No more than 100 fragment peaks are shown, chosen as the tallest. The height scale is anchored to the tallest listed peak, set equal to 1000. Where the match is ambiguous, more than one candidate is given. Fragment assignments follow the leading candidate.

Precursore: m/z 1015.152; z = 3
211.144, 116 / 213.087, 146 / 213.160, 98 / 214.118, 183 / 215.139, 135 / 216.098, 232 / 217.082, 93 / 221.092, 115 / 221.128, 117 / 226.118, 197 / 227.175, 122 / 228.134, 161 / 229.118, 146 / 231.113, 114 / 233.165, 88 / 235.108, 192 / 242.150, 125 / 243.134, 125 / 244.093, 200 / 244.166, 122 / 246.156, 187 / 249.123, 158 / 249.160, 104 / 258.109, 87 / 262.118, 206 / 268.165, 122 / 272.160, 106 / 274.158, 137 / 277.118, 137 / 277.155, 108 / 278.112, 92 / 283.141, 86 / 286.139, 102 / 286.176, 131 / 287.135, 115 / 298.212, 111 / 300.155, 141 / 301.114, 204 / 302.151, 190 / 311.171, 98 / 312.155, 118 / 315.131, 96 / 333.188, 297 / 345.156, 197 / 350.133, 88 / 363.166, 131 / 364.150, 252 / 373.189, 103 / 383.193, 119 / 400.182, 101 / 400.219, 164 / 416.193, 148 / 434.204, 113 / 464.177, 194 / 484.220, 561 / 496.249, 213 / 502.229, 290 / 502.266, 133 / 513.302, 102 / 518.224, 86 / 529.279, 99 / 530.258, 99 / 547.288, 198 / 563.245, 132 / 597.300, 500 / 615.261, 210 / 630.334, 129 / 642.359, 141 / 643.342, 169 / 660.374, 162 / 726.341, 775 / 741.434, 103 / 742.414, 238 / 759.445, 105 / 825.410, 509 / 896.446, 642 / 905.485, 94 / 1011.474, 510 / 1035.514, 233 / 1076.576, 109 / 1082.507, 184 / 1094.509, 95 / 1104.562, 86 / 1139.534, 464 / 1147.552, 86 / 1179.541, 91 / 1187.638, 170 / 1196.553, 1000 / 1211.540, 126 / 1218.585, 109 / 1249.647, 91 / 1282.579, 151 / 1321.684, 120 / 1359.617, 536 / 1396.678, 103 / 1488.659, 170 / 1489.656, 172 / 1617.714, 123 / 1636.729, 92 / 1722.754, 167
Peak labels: 213.16 [internal LV], 214.12 [internal NV], 216.10 [internal NT], 221.09 [internal YG], 227.18 [internal LL], 229.12 [internal VE], 235.11 [internal SF], 244.09 [internal EN], 246.16 [y2], 249.12 [internal FE-CO], 258.11 [internal ADA], 262.12 [b2], 268.17 [internal TAL-H2O], 277.12 [internal FE], 278.11 [internal YGG], 286.14 [internal DAV], 286.18 [internal TAL], 287.14 [internal NTA], 298.21 [internal ALL], 300.16 [internal AVE], 301.11 [internal GEN], 315.13 [internal GADA], 333.19 [y3], 345.16 [b3-H2O], 350.13 [internal YGE], 363.17 [b3], 364.15 [internal SFE], 400.18 [internal GENV], 400.22 [internal NTAL], 416.19 [b4-H2O], 434.20 [b4], 464.18 [internal YGEN], 496.25 [y4], 529.28 [b5-H2O], 530.26 [b5-NH3], 547.29 [b5], 597.30 [y5], 642.36 [b6-H2O], 643.34 [b6-NH3], 660.37 [b6], 726.34 [y6], 741.43 [b7-H2O], 742.41 [b7-NH3], 759.45 [b7], 825.41 [y7], 896.45 [y8], 1011.47 [y9], 1082.51 [y10], 1139.53 [y11], 1196.55 [y12], 1321.68 [b12], 1359.62 [y13], 1488.66 [y14], 1489.66 [y14 M+1], 1617.71 [y15-H2O], 1722.75 [y16]
Peptide candidates:
* FNTALLVYGENVSFEYGGADAVETYSAR | 99%
Modified residues: none | Calculated mass: 3042.4247 Da | From protein: Putative outer membrane protein (VSAL_I0165, B6EPC2) | Protein positions: 161-188 | Order not shown by the fragments: F1-N2, Y8-V12, S13-F14, A27-R28

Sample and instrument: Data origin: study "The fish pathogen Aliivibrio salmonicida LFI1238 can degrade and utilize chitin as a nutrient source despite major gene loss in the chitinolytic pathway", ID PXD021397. The biological material was derived from Aliivibrio salmonicida LFI1238. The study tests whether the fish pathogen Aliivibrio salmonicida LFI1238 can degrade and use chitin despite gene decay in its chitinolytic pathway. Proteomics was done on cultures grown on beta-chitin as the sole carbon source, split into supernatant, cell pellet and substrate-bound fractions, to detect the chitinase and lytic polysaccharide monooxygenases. Sample details: strain: LFI1238; medium: minimal medium with 1% beta-chitin as sole carbon source; time: mid-exponential phase. Digestion enzyme: trypsin. The measurements used Q Exactive as the mass spectrometer and HCD for fragmentation.